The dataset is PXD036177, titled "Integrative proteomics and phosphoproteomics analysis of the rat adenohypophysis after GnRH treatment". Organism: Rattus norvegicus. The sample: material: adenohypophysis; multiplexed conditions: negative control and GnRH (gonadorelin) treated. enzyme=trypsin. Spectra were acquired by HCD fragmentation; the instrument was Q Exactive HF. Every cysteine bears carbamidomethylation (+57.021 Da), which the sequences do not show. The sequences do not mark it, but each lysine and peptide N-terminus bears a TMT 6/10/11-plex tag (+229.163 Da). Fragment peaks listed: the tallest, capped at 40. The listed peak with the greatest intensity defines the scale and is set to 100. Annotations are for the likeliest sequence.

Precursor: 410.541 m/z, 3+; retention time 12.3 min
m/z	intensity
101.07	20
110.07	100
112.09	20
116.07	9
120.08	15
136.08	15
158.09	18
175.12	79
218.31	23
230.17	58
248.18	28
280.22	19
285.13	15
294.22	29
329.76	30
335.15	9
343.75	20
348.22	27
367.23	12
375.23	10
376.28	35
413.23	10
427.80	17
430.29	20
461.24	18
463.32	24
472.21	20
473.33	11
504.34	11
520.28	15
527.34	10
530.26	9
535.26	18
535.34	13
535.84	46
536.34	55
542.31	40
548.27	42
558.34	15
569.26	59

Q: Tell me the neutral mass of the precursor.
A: It is 1228.601 Da, since (m/z − 1.00728) × 3 gives that value.

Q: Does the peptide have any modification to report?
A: No, there is none to report.

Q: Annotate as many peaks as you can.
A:
y1 +R	175.12
y2 +C	335.15
y3 +H	472.21
y4 +P	569.26
y4++	285.13
b2 +AC	461.24
b3 +S	548.27
y1-NH3	158.09
b3-H2O	530.26
a3	520.28
imm(H)	110.07
imm(R-NH3)	112.09
tag ion	230.17

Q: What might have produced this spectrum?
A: ACSLPHCR
How sure: 0.99